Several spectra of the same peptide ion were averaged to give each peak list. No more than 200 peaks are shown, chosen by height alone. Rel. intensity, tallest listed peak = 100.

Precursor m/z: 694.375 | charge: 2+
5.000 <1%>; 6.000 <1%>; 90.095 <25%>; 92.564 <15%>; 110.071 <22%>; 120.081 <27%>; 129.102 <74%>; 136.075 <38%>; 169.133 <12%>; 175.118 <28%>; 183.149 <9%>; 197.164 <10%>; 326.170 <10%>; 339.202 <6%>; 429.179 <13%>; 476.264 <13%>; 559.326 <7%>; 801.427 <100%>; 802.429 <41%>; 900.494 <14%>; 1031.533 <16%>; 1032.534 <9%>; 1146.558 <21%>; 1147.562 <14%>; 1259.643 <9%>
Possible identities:
1. KLDMVPVECVVR - 99%
Modifications: none
Monoisotopic mass: 1386.7363 Da
Source protein: Phosphoribosylaminoimidazole-succinocarboxamide synthase (purC, P0A7D7)
Protein positions: 83-94
Species: Escherichia coli
Order not fixed by the main ion series: P6-E8, C9-V11
Ion assignments: 175.118 -> y1; 326.170 -> int(PVE); 339.202 -> b3-H2O; 429.179 -> int(PVEC); 476.264 -> y4; 801.427 -> y7; 802.429 -> y7 isotope; 900.494 -> y8; 1031.533 -> y9; 1032.534 -> y9 isotope; 1146.558 -> y10; 1147.562 -> y10 isotope; 1259.643 -> y11

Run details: Species: Escherichia coli. Fragmentation type: HCD.